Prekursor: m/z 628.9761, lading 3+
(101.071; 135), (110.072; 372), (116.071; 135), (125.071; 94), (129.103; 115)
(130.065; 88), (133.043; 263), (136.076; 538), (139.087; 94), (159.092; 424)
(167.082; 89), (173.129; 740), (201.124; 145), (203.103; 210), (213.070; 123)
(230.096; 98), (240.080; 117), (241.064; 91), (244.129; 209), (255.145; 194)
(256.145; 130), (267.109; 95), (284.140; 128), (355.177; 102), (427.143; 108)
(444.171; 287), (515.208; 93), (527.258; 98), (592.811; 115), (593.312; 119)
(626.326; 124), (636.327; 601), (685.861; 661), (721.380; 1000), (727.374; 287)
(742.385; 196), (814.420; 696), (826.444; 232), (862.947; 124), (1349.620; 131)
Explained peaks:
y8: 742.385
y13^2: 592.811
y14^2 +S: 636.327
y15^2 +V: 685.861
y16^2 +A: 721.380
y17^2 +W: 814.420
y18^2 +P: 862.947
b3 +C[+57.0215]PW: 444.171
b4 +A: 515.208
y2-NH3: 255.145
b2-H2O: 240.080
a1: 133.043
a2: 230.096
internal-VSG: 244.129
internal-PW-CO: 256.145
internal-PW: 284.140
internal-PWA: 355.177
imm. W: 159.092
y13^2 13C: 593.312
Likeliest peptide: C[+57.0215]PWAVSGARASPGSAASPR, 90%
Modified residues: carbamidomethylation on C1
Theoretical neutral mass: 1883.9061 Da
Matched intensity: 58%
Cleavages seen: 7 of 18
Protein's organism: Homo sapiens
Precursor neutral mass: 1883.906 Da

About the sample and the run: Origin (species): Homo sapiens. Sample conditions: strain: EBV-transformed B-lymphoblastoid cell line; material: cells; medium: RPMI with 10% fetal calf serum; extract: HLA-DQ bound peptides, anti-DQ affinity purification and acid elution; method: nano-LC C18, Q Exactive data-dependent acquisition, positive mode. Dissociation method: HCD.